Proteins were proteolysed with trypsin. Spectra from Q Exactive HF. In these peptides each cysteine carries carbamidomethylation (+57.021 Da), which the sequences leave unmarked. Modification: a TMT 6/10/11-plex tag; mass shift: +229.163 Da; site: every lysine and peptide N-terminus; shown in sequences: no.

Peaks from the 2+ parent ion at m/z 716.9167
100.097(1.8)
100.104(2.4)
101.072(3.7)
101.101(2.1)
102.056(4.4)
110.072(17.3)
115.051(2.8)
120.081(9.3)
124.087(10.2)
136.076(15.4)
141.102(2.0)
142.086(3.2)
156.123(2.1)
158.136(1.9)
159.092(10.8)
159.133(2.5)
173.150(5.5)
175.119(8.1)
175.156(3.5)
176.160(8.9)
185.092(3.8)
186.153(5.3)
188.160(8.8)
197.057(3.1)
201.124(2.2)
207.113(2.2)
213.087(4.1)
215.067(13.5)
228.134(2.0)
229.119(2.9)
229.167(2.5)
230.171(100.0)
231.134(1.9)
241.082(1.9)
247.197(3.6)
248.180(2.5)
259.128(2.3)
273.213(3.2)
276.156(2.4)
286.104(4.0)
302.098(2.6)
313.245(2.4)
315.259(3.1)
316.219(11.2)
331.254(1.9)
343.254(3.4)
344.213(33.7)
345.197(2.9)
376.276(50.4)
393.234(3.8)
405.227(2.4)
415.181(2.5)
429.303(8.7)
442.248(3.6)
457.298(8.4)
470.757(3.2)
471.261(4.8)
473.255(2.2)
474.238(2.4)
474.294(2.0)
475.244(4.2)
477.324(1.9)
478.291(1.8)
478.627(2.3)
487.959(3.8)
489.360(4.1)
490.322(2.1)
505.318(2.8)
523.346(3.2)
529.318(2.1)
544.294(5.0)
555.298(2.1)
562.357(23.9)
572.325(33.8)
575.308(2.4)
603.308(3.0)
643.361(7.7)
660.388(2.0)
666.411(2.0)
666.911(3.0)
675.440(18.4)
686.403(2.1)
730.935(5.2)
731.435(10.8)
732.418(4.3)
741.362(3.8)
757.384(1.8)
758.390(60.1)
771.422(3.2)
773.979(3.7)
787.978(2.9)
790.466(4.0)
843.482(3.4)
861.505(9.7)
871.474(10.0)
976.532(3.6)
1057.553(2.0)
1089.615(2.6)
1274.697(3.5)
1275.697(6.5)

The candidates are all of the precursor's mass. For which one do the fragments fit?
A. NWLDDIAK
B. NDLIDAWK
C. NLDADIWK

Answer: C

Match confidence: secure
Fragment ions: 376.276 y1 +K; 562.357 y2 +W; 675.440 y3 +I; 790.466 y4 +D; 861.505 y5 +A; 976.532 y6 +D; 1089.615 y7 +L; 344.213 b1 +N; 457.298 b2 +L; 572.325 b3 +D; 643.361 b4 +A; 758.390 b5 +D; 871.474 b6 +I; 1057.553 b7 +W; 555.298 b3-NH3; 741.362 b5-NH3; 316.219 a1; 429.303 a2; 843.482 a6; 201.124 int(LD-CO); 229.119 int(LD); 302.098 int(DAD); 415.181 int(LDAD); 159.092 immonium W; 230.171 intact tag